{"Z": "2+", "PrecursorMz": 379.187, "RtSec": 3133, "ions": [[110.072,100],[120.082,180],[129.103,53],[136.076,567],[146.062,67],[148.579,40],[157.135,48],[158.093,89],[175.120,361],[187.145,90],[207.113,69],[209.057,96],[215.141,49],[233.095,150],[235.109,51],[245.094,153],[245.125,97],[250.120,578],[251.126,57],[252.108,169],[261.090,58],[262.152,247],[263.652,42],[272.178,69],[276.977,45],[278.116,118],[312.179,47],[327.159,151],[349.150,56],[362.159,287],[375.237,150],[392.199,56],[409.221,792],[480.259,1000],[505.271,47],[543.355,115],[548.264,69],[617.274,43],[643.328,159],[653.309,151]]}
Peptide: GGYAAYR - high
Modifications: none
Theoretical neutral mass: 756.3555 Da
Intensity explained: 58%
Cleavages seen: 4 of 6
Fragment annotation: 136.076 -> imm(Y); 158.093 -> y1-NH3; 175.120 -> y1; 207.113 -> int YA-CO; 235.109 -> int YA; 250.120 -> a3; 278.116 -> b3; 349.150 -> b4; 392.199 -> y3-NH3; 409.221 -> y3; 480.259 -> y4; 643.328 -> y5

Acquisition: Sample origin: Homo sapiens. Experimental condition: material: RNA pull-down eluate; treatment: bait: biotinylated sense HILPS RNA. The proteins were cleaved with trypsin. Instrument: Q Exactive; fragmentation: HCD.